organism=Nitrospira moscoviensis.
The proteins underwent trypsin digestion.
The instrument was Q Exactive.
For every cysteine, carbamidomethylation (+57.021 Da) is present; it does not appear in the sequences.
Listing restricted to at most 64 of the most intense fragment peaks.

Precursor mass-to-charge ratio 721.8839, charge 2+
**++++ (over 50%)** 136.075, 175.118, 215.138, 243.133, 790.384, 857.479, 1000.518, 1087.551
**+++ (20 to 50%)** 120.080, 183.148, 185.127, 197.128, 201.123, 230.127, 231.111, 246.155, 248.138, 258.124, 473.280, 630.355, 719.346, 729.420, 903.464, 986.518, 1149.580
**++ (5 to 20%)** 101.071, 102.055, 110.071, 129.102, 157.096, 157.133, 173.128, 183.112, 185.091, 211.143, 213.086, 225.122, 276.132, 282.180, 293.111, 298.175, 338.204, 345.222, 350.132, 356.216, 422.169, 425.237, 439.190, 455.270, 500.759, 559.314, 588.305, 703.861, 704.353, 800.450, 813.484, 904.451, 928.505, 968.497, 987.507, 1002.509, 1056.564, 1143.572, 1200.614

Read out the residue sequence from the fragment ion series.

The uncharged mass of the precursor at m/z 721.8839 (2+) is 1441.753 Da.

y series | from C-terminus | start H2O + H+ (19.018):
y1 175.118: +156.100 = R
y3 345.222: +170.104 = possibly A + V, or G + L/I (order not shown)
y4 473.280: +128.058 = Q
y5 588.305: +115.025 = D
y6 719.346: +131.041 = M
y7 790.384: +71.038 = A
y8 903.464: +113.080 = L/I
y9 1000.518: +97.054 = P
y10 1087.551: +87.033 = S
What remains between the final y ion and the whole peptide (MH+)? 355.21 = a gap, not read here

Start at 1.007 (a proton) and follow the b series from the N-terminus:
b2 243.133: +242.126 = possibly E + L/I, or K + N (order not shown)
b3 356.216: +113.083 = L/I

Partial sequence: (242.126 Da)LSPLAMDQ(170.104 Da)R. I and L are not distinguished.

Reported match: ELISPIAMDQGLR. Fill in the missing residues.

Gap 242.126 -> EL (242.127)
Gap 170.104 -> GL (170.106)
The whole peptide comes to 1441.760 Da, against 1441.753 measured.

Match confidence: near certain, 99%
Peak assignments: 175.118 = y1, 345.222 = y3, 473.280 = y4, 588.305 = y5, 719.346 = y6, 790.384 = y7, 903.464 = y8, 1000.518 = y9, 500.759 = y9^2, 1087.551 = y10, 243.133 = b2, 356.216 = b3, 455.270 = y4-H2O, 225.122 = b2-H2O, 338.204 = b3-H2O, 425.237 = b4-H2O, 102.055 = a1, 215.138 = a2, 157.096 = SP-CO internal, 157.133 = IA-CO internal, 173.128 = IS-CO internal, 183.112 = IS-H2O internal, 183.148 = PI-CO internal, 185.091 = SP internal, 185.127 = IA internal, 201.123 = IS internal, 211.143 = PI internal, 282.180 = PIA internal, 298.175 = ISP internal, 101.071 = Q immonium